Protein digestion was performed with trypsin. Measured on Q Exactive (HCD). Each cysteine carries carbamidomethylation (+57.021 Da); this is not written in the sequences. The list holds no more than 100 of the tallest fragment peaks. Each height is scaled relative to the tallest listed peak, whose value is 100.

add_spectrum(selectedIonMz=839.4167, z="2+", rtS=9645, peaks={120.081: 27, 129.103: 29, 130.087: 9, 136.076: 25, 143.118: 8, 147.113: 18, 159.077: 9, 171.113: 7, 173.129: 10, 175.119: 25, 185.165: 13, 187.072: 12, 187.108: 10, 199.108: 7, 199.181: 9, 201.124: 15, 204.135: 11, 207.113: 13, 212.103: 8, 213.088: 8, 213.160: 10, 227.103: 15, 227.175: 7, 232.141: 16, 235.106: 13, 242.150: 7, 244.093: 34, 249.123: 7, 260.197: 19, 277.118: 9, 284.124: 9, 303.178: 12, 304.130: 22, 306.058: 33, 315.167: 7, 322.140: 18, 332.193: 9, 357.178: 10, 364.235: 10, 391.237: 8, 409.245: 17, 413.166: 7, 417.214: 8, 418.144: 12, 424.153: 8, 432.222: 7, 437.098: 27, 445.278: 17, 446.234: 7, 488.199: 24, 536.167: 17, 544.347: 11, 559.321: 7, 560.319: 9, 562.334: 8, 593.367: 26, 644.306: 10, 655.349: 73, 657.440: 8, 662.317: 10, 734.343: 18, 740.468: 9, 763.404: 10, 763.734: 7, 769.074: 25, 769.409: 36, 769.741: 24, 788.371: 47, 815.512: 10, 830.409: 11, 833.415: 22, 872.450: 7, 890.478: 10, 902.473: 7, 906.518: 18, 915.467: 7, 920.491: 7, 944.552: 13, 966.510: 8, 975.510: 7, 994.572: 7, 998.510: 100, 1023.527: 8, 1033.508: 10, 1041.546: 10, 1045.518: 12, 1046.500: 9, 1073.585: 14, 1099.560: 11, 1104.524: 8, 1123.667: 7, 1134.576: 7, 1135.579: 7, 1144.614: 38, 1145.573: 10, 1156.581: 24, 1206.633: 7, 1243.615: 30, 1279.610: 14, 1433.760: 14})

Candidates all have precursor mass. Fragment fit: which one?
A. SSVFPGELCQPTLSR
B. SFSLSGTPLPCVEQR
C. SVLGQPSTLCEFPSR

The answer is SFSLSGTPLPCVEQR, option B. A count of matched b and y ions gives 1 for A, 10 for B and 2 for C.

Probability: 0.99
Interpreted peaks:
mz,ion
120.081,imm F
175.119,y1+
207.113,a2+
235.106,b2+
303.178,y2+
304.130,b3-H2O+
322.140,b3+
357.178,internal-VEQ
409.245,internal-TPLP
417.214,b4-H2O+
432.222,y3+
662.317,b7-H2O+
788.371,y6+
830.409,p-H2O++
872.450,b9-H2O+
998.510,y8+
1099.560,y9+
1156.581,y10+
1243.615,y11+